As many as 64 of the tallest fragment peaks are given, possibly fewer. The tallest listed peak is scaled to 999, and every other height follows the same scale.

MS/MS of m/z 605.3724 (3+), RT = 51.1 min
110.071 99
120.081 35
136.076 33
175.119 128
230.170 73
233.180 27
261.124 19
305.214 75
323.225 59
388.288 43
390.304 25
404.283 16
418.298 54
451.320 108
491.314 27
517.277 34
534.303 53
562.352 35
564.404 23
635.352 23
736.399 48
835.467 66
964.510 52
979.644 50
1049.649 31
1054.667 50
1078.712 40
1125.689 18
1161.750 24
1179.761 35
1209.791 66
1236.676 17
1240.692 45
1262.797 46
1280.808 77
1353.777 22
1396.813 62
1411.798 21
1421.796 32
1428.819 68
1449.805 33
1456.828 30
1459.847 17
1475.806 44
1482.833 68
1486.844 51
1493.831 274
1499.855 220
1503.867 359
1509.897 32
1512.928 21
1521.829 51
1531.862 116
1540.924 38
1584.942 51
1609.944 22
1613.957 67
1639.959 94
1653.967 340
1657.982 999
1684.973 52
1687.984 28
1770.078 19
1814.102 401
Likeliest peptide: [TMTpro]-IK[TMTpro]EVTTPYVR [0.99]
Elemental formula: C71[13C]14H142N16[15N]4O22 | Theoretical neutral mass: 1813.0959 Da | Cleavages seen: 8 of 9 | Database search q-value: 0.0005 | Stretches of unproven order: P7-Y8
Peak annotations: 136.076 = imm(Y) | 175.119 = y1 | 305.214 = tag ion | 390.304 = a1 | 418.298 = b1 | 517.277 = y4-NH3 | 534.303 = y4 | 635.352 = y5 | 736.399 = y6 | 835.467 = y7 | 964.510 = y8 | 979.644 = b3 | 1078.712 = b4 | 1161.750 = b5-H2O | 1179.761 = b5 | 1262.797 = b6-H2O | 1280.808 = b6 | 1396.813 = y9 | 1512.928 = a8 | 1540.924 = b8 | 1814.102 = precursor

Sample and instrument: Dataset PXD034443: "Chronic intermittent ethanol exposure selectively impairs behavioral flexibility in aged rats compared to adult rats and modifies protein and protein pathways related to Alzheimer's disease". Species sampled: Rattus norvegicus. Experimental condition: material: hippocampus; time: young adult (8 weeks old at start); tmt mix: ethanol gavage and water gavage rats; fraction: 14. The protease here was trypsin. Acquisition was done on Q Exactive HF.